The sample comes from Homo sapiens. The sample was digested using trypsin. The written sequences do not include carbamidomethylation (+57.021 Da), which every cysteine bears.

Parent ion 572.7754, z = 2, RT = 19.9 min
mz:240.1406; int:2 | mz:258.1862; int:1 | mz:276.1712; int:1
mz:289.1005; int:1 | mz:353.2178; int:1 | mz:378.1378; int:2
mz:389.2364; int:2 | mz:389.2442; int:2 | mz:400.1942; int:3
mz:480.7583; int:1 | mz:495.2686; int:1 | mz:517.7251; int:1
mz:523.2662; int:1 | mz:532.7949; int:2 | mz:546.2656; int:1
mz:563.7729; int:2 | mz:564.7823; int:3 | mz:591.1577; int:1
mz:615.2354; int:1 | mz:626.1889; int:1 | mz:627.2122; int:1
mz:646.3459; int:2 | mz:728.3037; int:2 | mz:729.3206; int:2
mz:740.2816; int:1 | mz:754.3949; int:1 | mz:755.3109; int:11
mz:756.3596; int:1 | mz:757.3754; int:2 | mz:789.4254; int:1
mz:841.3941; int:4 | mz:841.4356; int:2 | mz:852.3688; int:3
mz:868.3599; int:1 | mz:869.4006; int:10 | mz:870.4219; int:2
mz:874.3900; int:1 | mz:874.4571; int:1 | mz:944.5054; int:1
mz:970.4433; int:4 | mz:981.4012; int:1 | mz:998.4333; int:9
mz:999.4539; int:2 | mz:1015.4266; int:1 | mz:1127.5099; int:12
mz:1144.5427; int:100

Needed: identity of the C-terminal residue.
Lysine, symbol K.

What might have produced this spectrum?
NREY[Phospho]LIEK, 99%

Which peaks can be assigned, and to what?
{"389.2364": "y3", "400.1942": "b3", "563.7729": "prec-H2O²⁺", "626.1889": "b4-NH3", "841.3941": "a6", "852.3688": "b6-NH3", "869.4006": "b6", "874.3900": "y6", "970.4433": "a7", "981.4012": "b7-NH3", "998.4333": "b7", "1144.5427": "prec"}